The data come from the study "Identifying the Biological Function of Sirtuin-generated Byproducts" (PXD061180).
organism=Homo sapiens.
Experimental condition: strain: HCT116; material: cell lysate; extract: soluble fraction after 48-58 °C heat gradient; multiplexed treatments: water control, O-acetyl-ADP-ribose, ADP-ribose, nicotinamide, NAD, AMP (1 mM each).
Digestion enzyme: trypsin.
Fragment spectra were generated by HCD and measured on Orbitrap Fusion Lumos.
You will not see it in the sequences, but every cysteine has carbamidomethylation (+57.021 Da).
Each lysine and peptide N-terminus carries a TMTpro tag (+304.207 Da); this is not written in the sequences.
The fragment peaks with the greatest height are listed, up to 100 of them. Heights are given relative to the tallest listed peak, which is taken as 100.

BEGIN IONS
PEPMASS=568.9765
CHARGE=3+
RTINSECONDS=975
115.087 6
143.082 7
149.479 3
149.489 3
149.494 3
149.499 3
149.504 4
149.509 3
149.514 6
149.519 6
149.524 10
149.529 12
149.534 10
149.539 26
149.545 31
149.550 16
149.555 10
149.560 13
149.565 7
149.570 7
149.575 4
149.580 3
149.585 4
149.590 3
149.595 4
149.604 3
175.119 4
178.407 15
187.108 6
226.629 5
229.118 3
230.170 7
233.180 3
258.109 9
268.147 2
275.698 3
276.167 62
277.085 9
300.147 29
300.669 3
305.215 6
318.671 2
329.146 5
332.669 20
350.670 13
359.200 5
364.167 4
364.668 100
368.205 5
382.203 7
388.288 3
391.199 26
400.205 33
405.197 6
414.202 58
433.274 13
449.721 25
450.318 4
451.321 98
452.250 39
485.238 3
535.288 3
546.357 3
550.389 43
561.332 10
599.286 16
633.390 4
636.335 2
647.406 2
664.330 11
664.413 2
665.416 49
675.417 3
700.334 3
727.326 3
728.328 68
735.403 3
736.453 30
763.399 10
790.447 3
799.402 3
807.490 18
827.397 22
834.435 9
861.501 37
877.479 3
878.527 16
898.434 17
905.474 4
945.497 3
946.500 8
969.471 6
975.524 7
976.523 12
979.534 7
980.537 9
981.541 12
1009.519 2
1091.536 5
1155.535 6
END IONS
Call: M[Oxidation]M[Oxidation]EVAAADVK (high, 99%)
PTMs: oxidation on M1 and oxidation on M2
Elemental formula: C60[13C]14H127N13[15N]4O23S2
Intensity explained: 41%
Bond coverage: 9 of 9
Protein: Cytosolic non-specific dipeptidase (CNDP2, Q96KP4)
Residues: 44-53
Taxon: Homo sapiens
Observed mass: 1703.908 Da
Stretches of unproven order: none
Identified fragments: 451.321 y1; 550.389 y2; 275.698 y2++; 665.416 y3; 736.453 y4; 807.490 y5; 878.527 y6; 452.250 b1; 599.286 b2; 728.328 b3; 827.397 b4; 898.434 b5; 969.471 b6; 1155.535 b8; 647.406 y3-H2O; 861.501 y6-NH3; 535.288 b2-CH4SO; 664.330 b3-CH4SO; 763.399 b4-CH4SO; 834.435 b5-CH4SO; 905.474 b6-CH4SO; 1091.536 b8-CH4SO; 700.334 a3; 799.402 a4; 258.109 internal-AAD; 329.146 internal-AAAD; 305.215 cleaved tag